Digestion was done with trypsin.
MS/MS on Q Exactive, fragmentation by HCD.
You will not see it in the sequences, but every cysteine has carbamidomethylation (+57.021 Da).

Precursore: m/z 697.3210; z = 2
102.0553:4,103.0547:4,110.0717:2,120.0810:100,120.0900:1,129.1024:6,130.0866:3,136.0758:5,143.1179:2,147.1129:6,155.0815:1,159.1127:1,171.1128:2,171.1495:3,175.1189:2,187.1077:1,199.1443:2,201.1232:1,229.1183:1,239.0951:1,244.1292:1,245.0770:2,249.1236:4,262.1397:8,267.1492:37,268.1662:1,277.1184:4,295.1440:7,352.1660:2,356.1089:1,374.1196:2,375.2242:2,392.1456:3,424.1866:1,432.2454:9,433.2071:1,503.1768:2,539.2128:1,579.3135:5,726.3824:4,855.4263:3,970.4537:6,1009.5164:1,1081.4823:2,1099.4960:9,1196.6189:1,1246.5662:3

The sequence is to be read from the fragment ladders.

The neutral mass calculated from the precursor m/z 697.3210 and charge 2+ is 1392.627 Da.

The y series goes from the C-terminus, and its starting value is water plus a proton (19.018):
y1 147.1129: +128.0951 = K
y2 262.1397: +115.0268 = D
y3 375.2242: +113.0845 = L/I
y4 432.2454: +57.0212 = G
y5 579.3135: +147.0681 = F
y6 726.3824: +147.0689 = F
y7 855.4263: +129.0439 = E
y8 970.4537: +115.0274 = D
y9 1099.4960: +129.0423 = E
y10 1246.5662: +147.0702 = F
Remaining mass between the last y ion and MH+: 147.07 = F

b series, read from the N-terminus, starting from a proton (1.007):
b2 295.1440: +294.1367 = possibly F + F
b3 424.1866: +129.0426 = E
b4 539.2128: +115.0262 = D

We match the spectrum to FFEDEFFGIDK, calculated mass 1392.624 Da. Caveat: nothing in these steps tells L from I.

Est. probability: 0.99
Ion assignments:
- 120.0810: imm. F
- 267.1492: a2
- 1099.4960: y9
- 432.2454: y4
- 262.1397: y2
- 295.1440: b2
- 129.1024: y1-H2O
- 970.4537: y8
- 147.1129: y1
- 579.3135: y5
- 726.3824: y6
- 102.0553: imm. E
- 277.1184: int FE
- 249.1236: int FE-CO
- 392.1456: int FED
- 1246.5662: y10
- 130.0866: y1-NH3
- 855.4263: y7
- 1081.4823: y9-H2O
- 171.1128: int GI
- 245.0770: int ED
- 375.2242: y3
- 143.1179: int GI-CO
- 374.1196: int EDE
- 352.1660: int FFG
- 244.1292: y2-H2O
- 424.1866: b3
- 356.1089: int EDE-H2O
- 201.1232: int ID-CO
- 539.2128: b4
- 229.1183: int ID
- 433.2071: int FGID